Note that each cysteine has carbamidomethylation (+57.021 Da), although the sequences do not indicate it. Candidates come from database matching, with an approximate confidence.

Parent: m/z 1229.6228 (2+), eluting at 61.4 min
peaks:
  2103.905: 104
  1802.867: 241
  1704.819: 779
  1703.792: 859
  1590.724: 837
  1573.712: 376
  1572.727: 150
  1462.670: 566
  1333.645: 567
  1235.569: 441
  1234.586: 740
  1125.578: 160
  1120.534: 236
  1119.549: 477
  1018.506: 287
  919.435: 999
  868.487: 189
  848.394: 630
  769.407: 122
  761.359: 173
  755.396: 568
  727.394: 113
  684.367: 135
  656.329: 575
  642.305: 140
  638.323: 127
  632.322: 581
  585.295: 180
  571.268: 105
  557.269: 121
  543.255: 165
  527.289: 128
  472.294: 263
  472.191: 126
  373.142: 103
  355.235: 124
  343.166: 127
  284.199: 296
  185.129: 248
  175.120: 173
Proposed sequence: AIVAGDEVIQEVDTVASECPSLR (confidence 99%)
PTMs: only the fixed ones | Formula: C103H172N28O39S | Mass error: +10.3 ppm | Matched intensity: 70% | Stretches of unproven order: A1-I2, G5-D6, P20-L22
Interpreted peaks: 175.120: y1, 185.129: b2, 284.199: b3, 343.166: internal VAGD, 355.235: b4, 472.294: y4, 527.289: b6, 632.322: y5, 638.323: b7-H2O, 656.329: b7, 755.396: b8, 761.359: y6, 848.394: y7, 868.487: b9, 919.435: y8, 1018.506: y9, 1119.549: y10, 1125.578: b11, 1234.586: y11, 1333.645: y12, 1462.670: y13, 1572.727: y14-H2O, 1573.712: y14-NH3, 1590.724: y14

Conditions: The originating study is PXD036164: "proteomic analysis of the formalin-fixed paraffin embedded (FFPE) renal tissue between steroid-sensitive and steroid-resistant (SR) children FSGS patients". The sample analysed here came from Homo sapiens. Sample details: material: kidney biopsy, formalin-fixed paraffin-embedded; clinical group: focal segmental glomerulosclerosis (children). Digest: trypsin. Note that the data were acquired on Q Exactive HF with HCD fragmentation.